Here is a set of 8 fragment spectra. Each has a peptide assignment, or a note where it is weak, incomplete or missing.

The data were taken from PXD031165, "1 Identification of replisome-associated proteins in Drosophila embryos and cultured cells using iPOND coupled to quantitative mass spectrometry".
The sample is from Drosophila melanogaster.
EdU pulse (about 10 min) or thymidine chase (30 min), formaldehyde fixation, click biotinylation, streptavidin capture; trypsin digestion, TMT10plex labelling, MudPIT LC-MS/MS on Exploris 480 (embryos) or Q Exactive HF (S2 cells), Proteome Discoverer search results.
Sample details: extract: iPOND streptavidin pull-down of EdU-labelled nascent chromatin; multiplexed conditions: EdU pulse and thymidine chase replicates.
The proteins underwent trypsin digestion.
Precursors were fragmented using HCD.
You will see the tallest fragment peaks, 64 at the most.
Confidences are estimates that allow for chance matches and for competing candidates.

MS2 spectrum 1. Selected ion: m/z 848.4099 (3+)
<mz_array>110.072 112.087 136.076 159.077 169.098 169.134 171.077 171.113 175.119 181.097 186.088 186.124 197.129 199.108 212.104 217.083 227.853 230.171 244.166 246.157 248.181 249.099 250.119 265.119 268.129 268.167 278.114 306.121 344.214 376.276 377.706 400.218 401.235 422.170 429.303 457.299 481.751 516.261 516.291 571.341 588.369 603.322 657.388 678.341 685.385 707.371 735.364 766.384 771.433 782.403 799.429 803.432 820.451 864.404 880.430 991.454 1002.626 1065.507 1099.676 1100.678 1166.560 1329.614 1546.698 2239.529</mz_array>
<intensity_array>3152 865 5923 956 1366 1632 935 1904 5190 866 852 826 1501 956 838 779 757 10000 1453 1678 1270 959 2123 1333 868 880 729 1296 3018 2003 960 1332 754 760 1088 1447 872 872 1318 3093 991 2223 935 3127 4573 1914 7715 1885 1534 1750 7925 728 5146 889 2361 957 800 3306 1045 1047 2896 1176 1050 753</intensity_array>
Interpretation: [+229.1629]-NLNNNPTSEYTGQNYSGNVAR picked at isotope +1
Assignment confidence: almost certain, 99%
Modifications: a TMT 6/10/11-plex tag on the N-terminus; Formula: C103[13C]4H165N32[15N]O39; Theoretical neutral mass: 2541.2047 Da; Intensity explained: 61%; Protein's organism: Drosophila melanogaster
Peak identities:
cleaved tag	230.17
b5	799.43
imm(Y)	136.08
y1	175.12
b4	685.39
y10	1065.51
b3	571.34
b1	344.21
y11	1166.56
y8	880.43
y6	603.32
internal-NY-CO	250.12
internal-VA	171.11
y7	766.38
b5-NH3	782.40
y2	246.16
a5	771.43
b2	457.30
internal-YT	265.12
y5	516.29
y12	1329.61
a2	429.30
y9-NH3	991.45
internal-TG	159.08
internal-PT	199.11
a4	657.39
internal-PT-H2O	181.10
imm(R-NH3)	112.09
internal-GQ	186.09
internal-NP	212.10
internal-SE	217.08
internal-NYSG	422.17
internal-NY	278.11

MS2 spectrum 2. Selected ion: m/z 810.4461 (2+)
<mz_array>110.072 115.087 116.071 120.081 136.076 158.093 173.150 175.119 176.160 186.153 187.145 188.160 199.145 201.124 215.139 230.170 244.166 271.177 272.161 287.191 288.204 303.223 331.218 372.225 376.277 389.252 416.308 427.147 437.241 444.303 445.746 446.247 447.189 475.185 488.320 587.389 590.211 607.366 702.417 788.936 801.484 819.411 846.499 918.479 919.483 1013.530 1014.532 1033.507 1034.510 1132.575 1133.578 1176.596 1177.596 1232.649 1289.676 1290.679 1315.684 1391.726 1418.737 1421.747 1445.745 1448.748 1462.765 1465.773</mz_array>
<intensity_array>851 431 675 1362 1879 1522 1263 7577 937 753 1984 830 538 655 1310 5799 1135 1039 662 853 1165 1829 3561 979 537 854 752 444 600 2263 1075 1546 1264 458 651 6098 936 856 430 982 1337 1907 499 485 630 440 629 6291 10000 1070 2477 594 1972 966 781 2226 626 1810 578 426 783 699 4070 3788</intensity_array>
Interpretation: [+229.1629]-TLYD[-18.0106]DVDVVTIR
Assignment confidence: about even, 45%
Other candidates: [+229.1629]-TLYDD[-18.0106]VDVVTIR - about even, 45%
Too few site-determining ions to place the modification firmly.
Protein's organism: Drosophila melanogaster
Peak identities (best match):
y1	175.12
b7	1033.51
y5	587.39
cleaved tag	230.17
b1	331.22
b2	444.30
internal-TI-CO	187.15
b5	819.41
imm(Y)	136.08
a1	303.22
y1-NH3	158.09
y7	801.48
internal-TI	215.14
y2	288.20
b8	1132.58
y2-NH3	271.18
y3-NH3	372.23
b3	607.37
y3	389.25
y11	1289.68
a2	416.31
internal-VT	201.12
y4	488.32
y10	1176.60
internal-VV	199.15
b6	918.48
internal-YD[-18.0106]DV	475.19
internal-D[-18.0106]DVD	427.15
y9	1013.53
y6	702.42

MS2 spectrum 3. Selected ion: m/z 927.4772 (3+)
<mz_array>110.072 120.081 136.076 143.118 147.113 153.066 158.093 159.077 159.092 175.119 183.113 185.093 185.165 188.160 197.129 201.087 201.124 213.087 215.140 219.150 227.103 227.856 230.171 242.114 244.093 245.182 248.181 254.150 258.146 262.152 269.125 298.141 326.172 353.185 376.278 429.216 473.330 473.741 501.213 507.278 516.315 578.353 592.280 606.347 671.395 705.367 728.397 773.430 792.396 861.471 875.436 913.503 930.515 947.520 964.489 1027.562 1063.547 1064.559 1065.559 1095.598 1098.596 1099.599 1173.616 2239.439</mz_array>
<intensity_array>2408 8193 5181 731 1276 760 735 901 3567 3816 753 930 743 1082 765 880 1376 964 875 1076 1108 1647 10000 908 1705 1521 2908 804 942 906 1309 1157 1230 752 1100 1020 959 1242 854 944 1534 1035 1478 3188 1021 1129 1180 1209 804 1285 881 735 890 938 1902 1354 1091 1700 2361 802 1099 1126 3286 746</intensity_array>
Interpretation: [+229.1629]-C[+57.0215]MALSTAVFVGDAQAWIPDLVER picked at isotope +2
Assignment confidence: highly likely, 90%
Modifications: a TMT 6/10/11-plex tag on the N-terminus and carbamidomethylation on C1; Formula: C121[13C]4H197N30[15N]O36S2; Theoretical neutral mass: 2777.4083 Da; Intensity explained: 46%
Peak identities:
cleaved tag	230.17
imm(F)	120.08
y1	175.12
imm(W)	159.09
b8 2nd isotope	1065.56
b7	964.49
internal-GDA	244.09
b8 isotope	1064.56
y4	516.32
b3	592.28
y8	1027.56
internal-IPD	326.17
y6	728.40
b4	705.37
y9 isotope	1099.60
y9	1098.60
b8	1063.55
b6-H2O	875.44
b5	792.40
y1-NH3	158.09

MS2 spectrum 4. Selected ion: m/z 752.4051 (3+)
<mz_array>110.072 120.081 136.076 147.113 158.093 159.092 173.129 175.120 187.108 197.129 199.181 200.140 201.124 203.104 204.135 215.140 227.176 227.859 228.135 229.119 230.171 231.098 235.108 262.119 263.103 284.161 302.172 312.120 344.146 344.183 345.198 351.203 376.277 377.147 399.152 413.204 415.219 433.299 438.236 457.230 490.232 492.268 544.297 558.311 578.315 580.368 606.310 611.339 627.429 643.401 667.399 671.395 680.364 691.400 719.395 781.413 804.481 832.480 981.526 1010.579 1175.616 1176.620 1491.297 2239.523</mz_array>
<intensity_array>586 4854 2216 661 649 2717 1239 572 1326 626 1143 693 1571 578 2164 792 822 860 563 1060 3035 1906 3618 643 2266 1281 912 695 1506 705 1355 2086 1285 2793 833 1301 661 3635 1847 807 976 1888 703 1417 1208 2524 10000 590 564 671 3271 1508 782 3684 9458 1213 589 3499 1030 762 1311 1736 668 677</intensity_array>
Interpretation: DFNIILDDVSLTELSFGK[+229.1629]
Assignment confidence: highly likely, 90%
Modifications: a TMT 6/10/11-plex tag on K18; Formula: C100[13C]4H164N21[15N]O33; Theoretical neutral mass: 2254.1936 Da; Intensity explained: 32%; Protein's organism: Drosophila melanogaster
Peak identities:
imm(F)	120.08
y2	433.30
a2	235.11
y4	667.40
cleaved tag	230.17
b3	377.15
y3	580.37
b2	263.10
internal-LDD	344.15
y1	376.28
internal-SLT-H2O	284.16
b4	490.23
internal-SLT	302.17
internal-ILDD	457.23
y7	1010.58
internal-LTE	344.18
internal-DVSL	415.22

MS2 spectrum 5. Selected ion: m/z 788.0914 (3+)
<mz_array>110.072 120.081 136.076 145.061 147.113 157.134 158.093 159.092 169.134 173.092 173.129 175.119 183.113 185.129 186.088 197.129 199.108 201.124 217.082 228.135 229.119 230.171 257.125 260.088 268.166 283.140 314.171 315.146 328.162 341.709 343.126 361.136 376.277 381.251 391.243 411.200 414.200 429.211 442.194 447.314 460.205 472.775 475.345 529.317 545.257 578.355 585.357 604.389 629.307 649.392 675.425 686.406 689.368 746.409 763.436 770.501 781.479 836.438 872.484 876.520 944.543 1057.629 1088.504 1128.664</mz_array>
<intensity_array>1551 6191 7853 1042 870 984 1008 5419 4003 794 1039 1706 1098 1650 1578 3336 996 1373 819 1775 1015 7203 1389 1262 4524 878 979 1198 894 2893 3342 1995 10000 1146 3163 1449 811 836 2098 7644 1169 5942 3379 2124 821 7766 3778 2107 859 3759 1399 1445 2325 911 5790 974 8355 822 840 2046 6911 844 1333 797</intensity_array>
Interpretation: SGDTVFAGGAAATPVALLNAMAK[+229.1629]
Assignment confidence: highly likely, 90%
Modifications: a TMT 6/10/11-plex tag on K23; Formula: C101[13C]4H173N26[15N]O32S; Theoretical neutral mass: 2361.2565 Da; Intensity explained: 43%; Protein's organism: Drosophila melanogaster
Peak identities:
y1	376.28
y3	578.36
y2	447.31
cleaved tag	230.17
imm(F)	120.08
y5	763.44
internal-PVA	268.17
y4	649.39
b4-H2O	343.13
b5-H2O	442.19
y6	876.52
b4	361.14
internal-AGG	186.09
internal-AGGA	257.13
b13-H2O	1088.50
b3	260.09
b5	460.21
internal-PVAL	381.25
b2	145.06
y5-NH3	746.41

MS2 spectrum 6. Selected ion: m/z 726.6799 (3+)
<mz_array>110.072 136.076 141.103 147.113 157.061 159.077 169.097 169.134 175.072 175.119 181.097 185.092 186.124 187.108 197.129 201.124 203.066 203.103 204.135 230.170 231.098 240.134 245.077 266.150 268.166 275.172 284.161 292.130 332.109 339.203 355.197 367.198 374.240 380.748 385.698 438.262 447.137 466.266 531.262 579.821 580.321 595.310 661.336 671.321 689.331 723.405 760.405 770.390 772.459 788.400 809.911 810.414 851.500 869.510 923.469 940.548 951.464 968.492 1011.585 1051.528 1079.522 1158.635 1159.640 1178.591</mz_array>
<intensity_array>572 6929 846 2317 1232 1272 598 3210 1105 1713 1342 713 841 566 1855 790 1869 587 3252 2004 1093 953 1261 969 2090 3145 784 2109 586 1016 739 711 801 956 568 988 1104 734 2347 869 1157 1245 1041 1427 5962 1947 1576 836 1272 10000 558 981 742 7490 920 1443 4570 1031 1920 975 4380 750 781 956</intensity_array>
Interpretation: SDEDITEETPADDK[+229.1629]VER
Assignment confidence: highly likely, 90%
Modifications: a TMT 6/10/11-plex tag on K14; Formula: C86[13C]4H145N22[15N]O39; Theoretical neutral mass: 2177.0175 Da; Intensity explained: 14%; Protein's organism: Drosophila melanogaster
Peak identities:
cleaved tag	230.17
b2	203.07
y1	175.12
y8 2+ isotope	580.32
a2	175.07
b4	447.14
y5 2+	438.26
y12 2+ isotope	810.41
y4 2+	380.75
y8 2+	579.82
y8 isotope	1159.64
y8	1158.64
b3	332.11
y12 2+	809.91

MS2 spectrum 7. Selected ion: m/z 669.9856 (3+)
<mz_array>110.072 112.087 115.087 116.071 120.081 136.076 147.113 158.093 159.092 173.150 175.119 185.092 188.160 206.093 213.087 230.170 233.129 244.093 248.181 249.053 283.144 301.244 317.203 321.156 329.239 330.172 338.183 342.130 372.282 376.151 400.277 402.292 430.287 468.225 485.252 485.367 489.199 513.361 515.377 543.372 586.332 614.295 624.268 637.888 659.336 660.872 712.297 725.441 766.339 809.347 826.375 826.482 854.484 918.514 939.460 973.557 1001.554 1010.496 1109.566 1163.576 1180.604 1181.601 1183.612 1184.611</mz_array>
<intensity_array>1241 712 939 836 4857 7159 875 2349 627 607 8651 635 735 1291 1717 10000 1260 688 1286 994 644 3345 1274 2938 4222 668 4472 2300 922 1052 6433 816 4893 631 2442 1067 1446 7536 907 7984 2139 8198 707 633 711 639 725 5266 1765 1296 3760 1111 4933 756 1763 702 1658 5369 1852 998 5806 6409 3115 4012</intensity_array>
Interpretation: [+229.1629]-SLLPYDQM[+15.9949]TMEDYR picked at isotope +1
Assignment confidence: about even, 45%
Other candidates: [+229.1629]-SLLPYDQMTM[+15.9949]EDYR picked at isotope +1 - less likely, 30%
Too few site-determining ions to place the modification firmly.
Peak identities (best match):
cleaved tag	230.17
y1	175.12
b3	543.37
imm(Y)	136.08
b2	430.29
y2	338.18
y2-NH3	321.16
y1-NH3	158.09
b1	317.20
internal-PYD	376.15
a3	515.38
a2	402.29
b6	918.51
imm(R-NH3)	112.09

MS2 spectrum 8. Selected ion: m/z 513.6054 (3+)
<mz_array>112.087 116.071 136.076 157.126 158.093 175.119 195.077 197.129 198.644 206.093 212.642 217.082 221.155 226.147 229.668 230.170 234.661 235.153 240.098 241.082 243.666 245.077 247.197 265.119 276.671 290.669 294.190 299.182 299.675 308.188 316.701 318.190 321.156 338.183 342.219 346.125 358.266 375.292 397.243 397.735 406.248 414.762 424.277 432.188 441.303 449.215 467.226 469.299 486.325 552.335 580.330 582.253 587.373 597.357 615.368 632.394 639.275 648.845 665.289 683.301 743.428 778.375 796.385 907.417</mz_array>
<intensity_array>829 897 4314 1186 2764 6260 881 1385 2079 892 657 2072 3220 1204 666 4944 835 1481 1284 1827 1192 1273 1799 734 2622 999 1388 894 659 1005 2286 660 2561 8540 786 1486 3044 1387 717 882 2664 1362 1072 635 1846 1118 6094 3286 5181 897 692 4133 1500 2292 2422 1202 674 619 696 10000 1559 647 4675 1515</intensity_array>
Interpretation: K[+229.1629]QEQLTDEYR
Assignment confidence: more likely than not, 75%
Other candidates: [+229.1629]-KQEQLTDEYR - less likely, 25%
Too few site-determining ions to place the modification firmly.
Protein's organism: Drosophila melanogaster
Peak identities (best match):
y5	683.30
y2	338.18
y1	175.12
y3	467.23
b2	486.33
cleaved tag	230.17
y6	796.39
imm(Y)	136.08
y4	582.25
b2-NH3	469.30
y1-NH3	158.09
y2-NH3	321.16
b3	615.37
b3-H2O	597.36
internal-TD	217.08
b4	743.43
y7-NH3	907.42
a3	587.37
internal-TDE	346.13
b2-NH3 2+	235.15
internal-DE	245.08
b2 2+	243.67
y3-H2O	449.22
b3 2+	308.19
b3-H2O 2+	299.18
b2-H2O 2+	234.66
imm(R-NH3)	112.09
y5-H2O	665.29
b3-NH3 2+	299.68
y6-H2O	778.38